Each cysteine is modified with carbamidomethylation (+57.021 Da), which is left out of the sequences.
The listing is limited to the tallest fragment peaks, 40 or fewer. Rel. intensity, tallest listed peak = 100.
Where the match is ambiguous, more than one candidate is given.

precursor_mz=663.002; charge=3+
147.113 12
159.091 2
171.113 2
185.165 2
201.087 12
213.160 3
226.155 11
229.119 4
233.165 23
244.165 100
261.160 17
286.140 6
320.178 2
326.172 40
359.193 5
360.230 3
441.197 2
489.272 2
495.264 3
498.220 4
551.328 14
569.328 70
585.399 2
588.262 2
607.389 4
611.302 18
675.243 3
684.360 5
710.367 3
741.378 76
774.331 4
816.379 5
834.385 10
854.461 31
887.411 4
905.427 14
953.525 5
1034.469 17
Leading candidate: LFVEDTEAEVLGDPLDPK
Confidence in the match: 99%
Mods: none
Monoisotopic mass: 1985.9834 Da
Matched intensity: 89%
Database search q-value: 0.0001
Order not fixed by the main ion series: L1-F2, D5-E7, P14-L15
Marked peaks:
y1: 147.113
internal LG: 171.113
internal VL-CO: 185.165
internal EA: 201.087
internal VL: 213.160
y2-H2O: 226.155
internal VE: 229.119
a2: 233.165
y2: 244.165
b2: 261.160
internal LGD: 286.140
internal DPL: 326.172
y3: 359.193
b3: 360.230
internal DPLD: 441.197
b4: 489.272
y5: 569.328
y6: 684.360
y7: 741.378
b7-H2O: 816.379
b7: 834.385
y8: 854.461
b8-H2O: 887.411
b8: 905.427
y9: 953.525
b9: 1034.469

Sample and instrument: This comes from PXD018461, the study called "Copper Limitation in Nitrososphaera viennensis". Organism(s): Nitrososphaera viennensis EN76. Experimental condition: strain: EN76; material: cells; treatment: copper limitation (TETA chelator); time: 13 days; extract: TRIzol protein extract. The protease used was trypsin. The instrument was Q Exactive Plus. Where isotope peaks gave a fragment's charge, it was converted to its singly charged m/z.